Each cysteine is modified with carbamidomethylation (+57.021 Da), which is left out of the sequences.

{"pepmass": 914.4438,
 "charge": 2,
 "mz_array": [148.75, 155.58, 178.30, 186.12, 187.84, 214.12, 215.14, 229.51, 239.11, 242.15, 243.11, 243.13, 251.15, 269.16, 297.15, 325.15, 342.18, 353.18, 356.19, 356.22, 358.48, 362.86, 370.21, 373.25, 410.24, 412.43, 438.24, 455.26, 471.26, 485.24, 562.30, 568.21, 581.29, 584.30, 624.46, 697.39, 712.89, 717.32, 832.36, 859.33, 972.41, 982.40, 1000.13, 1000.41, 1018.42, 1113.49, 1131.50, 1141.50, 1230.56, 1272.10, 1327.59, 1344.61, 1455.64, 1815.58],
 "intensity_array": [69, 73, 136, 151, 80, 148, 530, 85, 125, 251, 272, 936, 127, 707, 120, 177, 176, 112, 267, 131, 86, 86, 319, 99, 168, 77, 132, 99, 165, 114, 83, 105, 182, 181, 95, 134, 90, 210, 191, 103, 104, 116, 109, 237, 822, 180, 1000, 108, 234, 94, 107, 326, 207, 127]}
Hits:
1. IEIQNVLGEDMDTTHL (99%)
Modified residues: none
Molecular formula: C77H126N20O29S
Calculated mass: 1826.8720 Da
Mass error: +0.6 ppm
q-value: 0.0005
Taxon: Caenorhabditis elegans
Measured neutral mass: 1826.873 Da
Order not fixed by the main ion series: I1-E2, G8-E9, M11-D12, H15-L16
Ion assignments: 269.16 (y2), 370.21 (y3), 471.26 (y4), 717.32 (y6), 832.36 (y7), 1018.42 (y9), 1131.50 (y10), 1230.56 (y11), 1344.61 (y12), 243.13 (b2), 356.22 (b3), 697.39 (b6), 251.15 (y2-H2O), 1000.41 (y9-H2O), 1113.49 (y10-H2O), 1327.59 (y12-NH3), 1455.64 (y13-NH3), 581.29 (b5-NH3), 215.14 (a2), 186.12 (int(NV-CO)), 214.12 (int(NV)), 239.11 (int(TH)), 242.15 (int(IQ)), 243.11 (int(QN)), 342.18 (int(QNV)), 356.19 (int(IQN)), 455.26 (int(IQNV)), 485.24 (int(EIQN))

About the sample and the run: The sample was obtained from Caenorhabditis elegans. The sample: strain: syp-4::ha(ie29); gfp::cosa-1(meIs8); genotype: HA-tagged SYP-4, GFP-tagged COSA-1; material: meiotic nuclei from germline; time: young adult (48 hours after L1); medium: peptone-enriched nematode growth medium with E. coli OP50; treatment: bait: anti-HA antibody (SYP-4::HA); extract: anti-HA immunoprecipitation, in-gel digestion. Digestion was done with chymotrypsin.